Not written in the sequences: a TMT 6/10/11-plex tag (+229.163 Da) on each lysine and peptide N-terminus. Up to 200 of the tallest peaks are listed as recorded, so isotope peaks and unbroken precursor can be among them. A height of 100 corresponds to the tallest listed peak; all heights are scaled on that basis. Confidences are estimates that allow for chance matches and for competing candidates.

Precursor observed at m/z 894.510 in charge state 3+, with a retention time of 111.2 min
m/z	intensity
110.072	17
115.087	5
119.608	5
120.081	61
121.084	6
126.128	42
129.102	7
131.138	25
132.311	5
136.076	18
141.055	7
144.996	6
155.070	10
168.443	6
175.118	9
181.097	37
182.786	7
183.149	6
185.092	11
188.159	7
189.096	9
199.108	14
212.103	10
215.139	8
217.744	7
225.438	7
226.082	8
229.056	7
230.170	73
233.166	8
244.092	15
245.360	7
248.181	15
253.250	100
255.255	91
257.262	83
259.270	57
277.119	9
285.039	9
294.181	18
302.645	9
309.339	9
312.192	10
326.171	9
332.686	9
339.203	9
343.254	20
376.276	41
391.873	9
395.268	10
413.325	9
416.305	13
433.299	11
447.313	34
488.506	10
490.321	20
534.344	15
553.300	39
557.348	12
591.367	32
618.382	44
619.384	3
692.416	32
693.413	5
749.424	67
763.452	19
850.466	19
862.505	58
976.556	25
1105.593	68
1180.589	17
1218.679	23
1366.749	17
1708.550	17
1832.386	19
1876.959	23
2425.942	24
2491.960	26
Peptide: LFQMINELPTIFELATGSAK
Conf.: confident
Other candidates: none in contention
Protein: PHD finger protein ALFIN-LIKE (KIW84_040032, A0A9D4X537); Residues: 123-142; Order not shown by the fragments: P9-L14
Peak labels: imm F = 120.08, imm F 13C = 121.08, tag reporter = 126.13, tag reporter = 131.14, intact tag = 230.17, LPT-H2O internal = 294.18, LPT internal = 312.19, b1 = 343.25, y1 = 376.28, y2 = 447.31, b2 = 490.32, y3 = 534.34, y4 = 591.37, b3 = 618.38, b3 13C = 619.38, y5 = 692.42, y5 13C = 693.41, b4 = 749.42, y6 = 763.45, b5 = 862.51, b6 = 976.56, b7 = 1105.59, b8 = 1218.68

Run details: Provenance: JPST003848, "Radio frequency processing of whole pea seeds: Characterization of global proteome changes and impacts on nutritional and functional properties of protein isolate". Sampled organism(s): Lathyrus oleraceus subsp. oleraceus. The sample: material: seed protein isolate. Proteolysis: trypsin. Measured on Q Exactive.